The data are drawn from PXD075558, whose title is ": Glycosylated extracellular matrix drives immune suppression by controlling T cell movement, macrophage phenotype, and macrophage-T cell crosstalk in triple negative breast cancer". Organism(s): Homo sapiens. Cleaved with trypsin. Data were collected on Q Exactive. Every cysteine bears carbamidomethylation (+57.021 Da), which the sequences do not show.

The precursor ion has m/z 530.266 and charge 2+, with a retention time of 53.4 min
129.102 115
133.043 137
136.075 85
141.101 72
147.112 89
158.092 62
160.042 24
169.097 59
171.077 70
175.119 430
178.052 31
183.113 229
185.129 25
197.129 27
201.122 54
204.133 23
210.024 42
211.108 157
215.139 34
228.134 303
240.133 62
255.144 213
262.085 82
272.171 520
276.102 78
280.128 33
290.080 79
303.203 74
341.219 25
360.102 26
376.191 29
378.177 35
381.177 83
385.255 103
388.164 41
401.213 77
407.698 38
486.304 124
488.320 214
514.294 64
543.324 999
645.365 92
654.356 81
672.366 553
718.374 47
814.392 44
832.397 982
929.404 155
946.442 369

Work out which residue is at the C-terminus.
Arginine (R)

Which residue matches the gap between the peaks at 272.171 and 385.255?
The gap is 113.084, which matches leucine or isoleucine (L/I), residue mass 113.084.

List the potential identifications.
* INCEGTIPR (prob. 99%)

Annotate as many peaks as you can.
C(cam) immonium = 133.043, y1-NH3 = 158.092, y1 = 175.119, int. TI-H2O = 197.129, b2-NH3 = 211.108, int. TI = 215.139, b2 = 228.134, y2-NH3 = 255.144, int. CE-CO = 262.085, y2 = 272.171, int. CE = 290.080, y3 = 385.255, b3 = 388.164, y7-H2O^2+ = 407.698, y4 = 486.304, y5 = 543.324, y6-H2O = 654.356, y6 = 672.366, y7-H2O = 814.392, y7 = 832.397, y8-NH3 = 929.404, y8 = 946.442

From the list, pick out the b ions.
b2 and b3.